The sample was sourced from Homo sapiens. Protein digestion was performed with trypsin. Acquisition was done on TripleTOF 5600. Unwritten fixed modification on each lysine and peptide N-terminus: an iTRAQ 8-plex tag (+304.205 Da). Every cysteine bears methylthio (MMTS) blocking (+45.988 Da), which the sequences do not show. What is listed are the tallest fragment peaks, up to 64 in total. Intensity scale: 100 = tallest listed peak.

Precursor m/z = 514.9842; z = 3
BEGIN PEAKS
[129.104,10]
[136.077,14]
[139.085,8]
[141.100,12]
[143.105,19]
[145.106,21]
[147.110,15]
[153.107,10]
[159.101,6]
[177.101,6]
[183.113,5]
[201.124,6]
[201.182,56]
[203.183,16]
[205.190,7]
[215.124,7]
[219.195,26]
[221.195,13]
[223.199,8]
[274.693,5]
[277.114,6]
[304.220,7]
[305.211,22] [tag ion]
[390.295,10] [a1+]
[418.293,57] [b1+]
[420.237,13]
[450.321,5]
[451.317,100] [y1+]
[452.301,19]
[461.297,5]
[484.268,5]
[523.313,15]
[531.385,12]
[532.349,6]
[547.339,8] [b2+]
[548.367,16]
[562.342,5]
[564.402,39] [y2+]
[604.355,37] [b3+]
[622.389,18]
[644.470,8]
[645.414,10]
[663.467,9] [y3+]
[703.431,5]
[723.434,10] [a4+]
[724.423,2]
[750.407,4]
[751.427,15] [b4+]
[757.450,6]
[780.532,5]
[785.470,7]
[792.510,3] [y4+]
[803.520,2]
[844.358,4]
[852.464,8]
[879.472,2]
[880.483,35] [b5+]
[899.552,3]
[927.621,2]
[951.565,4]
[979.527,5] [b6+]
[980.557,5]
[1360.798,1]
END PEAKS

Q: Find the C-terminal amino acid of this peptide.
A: K, that is, lysine.

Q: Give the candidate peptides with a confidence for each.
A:
1. IEGFEVLK | 99%